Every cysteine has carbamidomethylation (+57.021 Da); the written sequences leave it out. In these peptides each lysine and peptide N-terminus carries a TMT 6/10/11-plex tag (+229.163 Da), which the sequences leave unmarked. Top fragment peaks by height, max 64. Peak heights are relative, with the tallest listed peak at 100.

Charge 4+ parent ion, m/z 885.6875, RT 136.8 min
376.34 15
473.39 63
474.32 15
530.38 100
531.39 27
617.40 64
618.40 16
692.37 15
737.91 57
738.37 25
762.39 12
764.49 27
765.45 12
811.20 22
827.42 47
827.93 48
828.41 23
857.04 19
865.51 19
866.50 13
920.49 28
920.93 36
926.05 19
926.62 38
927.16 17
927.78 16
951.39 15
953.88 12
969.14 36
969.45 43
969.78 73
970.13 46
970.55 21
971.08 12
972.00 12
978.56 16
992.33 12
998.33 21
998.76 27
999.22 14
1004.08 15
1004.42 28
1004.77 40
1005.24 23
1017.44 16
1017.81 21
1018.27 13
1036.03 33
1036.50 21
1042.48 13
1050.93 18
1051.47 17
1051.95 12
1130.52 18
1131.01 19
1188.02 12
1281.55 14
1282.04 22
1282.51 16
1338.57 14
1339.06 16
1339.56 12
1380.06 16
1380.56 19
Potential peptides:
* Y[+79.9663]RLPSNVDQSALSCSLSADGMLTFSGPK 45%
* YRLPSNVDQS[+79.9663]ALSCSLSADGMLTFSGPK 25%
* YRLPSNVDQSALSCS[+79.9663]LSADGMLTFSGPK 5%
* YRLPSNVDQSALS[+79.9663]CSLSADGMLTFSGPK 5%
* something else 20%
Too few site-determining ions to place the modification firmly.
Assignments for the first candidate: y1 +K = 376.34; y2 +P = 473.39; y3 +G = 530.38; y4 +S = 617.40; y5 +F = 764.49; y6 +T = 865.51; y7 +L = 978.56; y18(2+) = 1036.03; b5 = 926.62; b12(2+) = 827.42; b16(2+) = 1050.93; y2 M+1 = 474.32; y3 M+1 = 531.39; y4 M+1 = 618.40; y5 M+1 = 765.45; y6 M+1 = 866.50

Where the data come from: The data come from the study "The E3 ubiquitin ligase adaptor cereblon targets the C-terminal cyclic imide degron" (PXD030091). The study's record names Homo sapiens and Bos taurus. The digestion used trypsin. Instrument and fragmentation method: Orbitrap Fusion Lumos, CID. Low-resolution MS/MS; allow 0.5 m/z on fragment masses.